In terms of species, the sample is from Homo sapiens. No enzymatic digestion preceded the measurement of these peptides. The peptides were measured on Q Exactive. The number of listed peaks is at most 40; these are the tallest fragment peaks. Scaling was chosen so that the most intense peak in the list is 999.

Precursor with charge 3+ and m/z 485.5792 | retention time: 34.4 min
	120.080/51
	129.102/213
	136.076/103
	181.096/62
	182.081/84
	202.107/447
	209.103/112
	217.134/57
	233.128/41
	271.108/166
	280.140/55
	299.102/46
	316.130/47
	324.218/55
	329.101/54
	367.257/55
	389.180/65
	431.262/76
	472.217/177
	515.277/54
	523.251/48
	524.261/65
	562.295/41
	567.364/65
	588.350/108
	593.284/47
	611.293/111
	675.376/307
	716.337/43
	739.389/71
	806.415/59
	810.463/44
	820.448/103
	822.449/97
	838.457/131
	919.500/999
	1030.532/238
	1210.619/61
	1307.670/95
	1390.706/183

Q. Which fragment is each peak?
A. y5 (588.350); y6 (675.376); y7 (822.449); y8 (919.500); y10 (1210.619); y11 (1307.670); y9-NH3 (1030.532); y9-H2O++ (515.277); b2-CH4SO (181.096); b4-CH4SO (472.217); b6-CH4SO (716.337); internal PYQ (389.180); Imm-F (120.080); Imm-Y (136.076)

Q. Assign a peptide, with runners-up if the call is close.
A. M[+15.9949]PYQPFSKGDRL, confident

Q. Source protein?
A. Eukaryotic translation initiation factor 3 subunit D (EIF3D, O15371), residues 28 to 39.

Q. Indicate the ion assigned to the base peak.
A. m/z 919.500 is y8: the last 8 residues (PFSKGDRL), charge 1+.

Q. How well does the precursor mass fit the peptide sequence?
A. From the calculated m/z, 485.5747, an error of +9.2 ppm follows.

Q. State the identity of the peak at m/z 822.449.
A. At m/z 822.449: y7, corresponding to the last 7 residues (FSKGDRL), charge 1+.